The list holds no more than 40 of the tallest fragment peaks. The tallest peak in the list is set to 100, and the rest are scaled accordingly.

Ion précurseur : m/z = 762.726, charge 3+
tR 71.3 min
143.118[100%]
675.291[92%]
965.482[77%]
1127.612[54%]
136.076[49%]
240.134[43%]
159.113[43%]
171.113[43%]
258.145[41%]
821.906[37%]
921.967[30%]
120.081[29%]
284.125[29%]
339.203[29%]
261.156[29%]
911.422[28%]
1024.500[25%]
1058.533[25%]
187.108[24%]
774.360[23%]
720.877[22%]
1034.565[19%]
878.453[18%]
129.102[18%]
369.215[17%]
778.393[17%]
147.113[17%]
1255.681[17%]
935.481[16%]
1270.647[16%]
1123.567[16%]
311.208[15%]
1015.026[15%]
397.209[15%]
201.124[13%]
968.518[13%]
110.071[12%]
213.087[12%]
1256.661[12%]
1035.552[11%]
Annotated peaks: 147.113 is y1 | 261.156 is y2 | 675.291 is y6 | 774.360 is y7 | 911.422 is y8 | 1024.500 is y9 | 1123.567 is y10 | 1270.647 is y11 | 720.877 is y13++ | 778.393 is y14++ | 821.906 is y15++ | 878.453 is y16++ | 921.967 is y17++ | 965.482 is y18++ | 1015.026 is y19++ | 1058.533 is y20++ | 171.113 is b2 | 258.145 is b3 | 129.102 is y1-H2O | 240.134 is b3-H2O | 339.203 is b4-H2O | 143.118 is a2 | 159.113 is int(SV-CO) | 187.108 is int(SV) | 201.124 is int(IS) | 110.071 is imm H | 120.081 is imm F
Top hit: GISVSSLSDGLFVLHVPSDDNK
Conf.: 0.99
Runners-up: none
Mods: none
Monoisotopic mass: 2285.1539 Da
Intensity explained: 76%
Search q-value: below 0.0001

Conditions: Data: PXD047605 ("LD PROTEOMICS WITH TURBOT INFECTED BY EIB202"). The origin of the sample is Scophthalmus maximus. Protease for the digest: trypsin. Which instrument and fragmentation? Q Exactive HF and HCD.